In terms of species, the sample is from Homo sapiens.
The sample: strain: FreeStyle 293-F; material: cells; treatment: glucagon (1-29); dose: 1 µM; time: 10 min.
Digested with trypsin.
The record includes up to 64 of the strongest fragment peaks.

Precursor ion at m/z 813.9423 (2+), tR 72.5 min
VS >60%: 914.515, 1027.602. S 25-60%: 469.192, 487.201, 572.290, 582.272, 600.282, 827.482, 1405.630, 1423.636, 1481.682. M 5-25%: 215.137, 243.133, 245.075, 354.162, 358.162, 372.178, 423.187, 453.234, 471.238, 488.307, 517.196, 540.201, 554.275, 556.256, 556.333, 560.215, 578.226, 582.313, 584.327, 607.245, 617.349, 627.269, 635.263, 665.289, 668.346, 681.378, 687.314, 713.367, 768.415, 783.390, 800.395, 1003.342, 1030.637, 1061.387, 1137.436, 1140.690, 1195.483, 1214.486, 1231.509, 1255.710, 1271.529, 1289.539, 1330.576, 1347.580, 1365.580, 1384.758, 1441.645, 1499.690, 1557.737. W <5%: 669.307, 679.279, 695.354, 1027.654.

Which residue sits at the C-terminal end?
Lysine (K)

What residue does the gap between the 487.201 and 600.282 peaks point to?
The residue mass of leucine or isoleucine (L/I) is 113.084, which matches the gap of 113.081.

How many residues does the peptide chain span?
Its length is 14 residues.

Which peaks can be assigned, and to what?
y_8 at 914.515, y_9 at 1027.602, y_7 at 827.482, b_5 at 600.282, b_4-H2O at 469.192, b_4 at 487.201, b_5-H2O at 582.272, a_5 at 572.290, y_12 at 1384.758, y_11 at 1255.710, b_6 at 713.367, y_10 at 1140.690, int(LED) at 358.162, b_3-H2O at 354.162, b_2 at 243.133, y_4 at 488.307, b_7 at 800.395, y_5 at 617.349, b_3 at 372.178, int(ED) at 245.075, a_2 at 215.137, int(PLEELV) at 681.378, int(PLEEL) at 582.313, b_6-H2O at 695.354

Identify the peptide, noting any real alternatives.
ELEDLLSPLEELVK
Posterior probability: 99%

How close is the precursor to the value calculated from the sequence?
The calculated value is m/z 813.9455, and the resulting error is -3.9 ppm.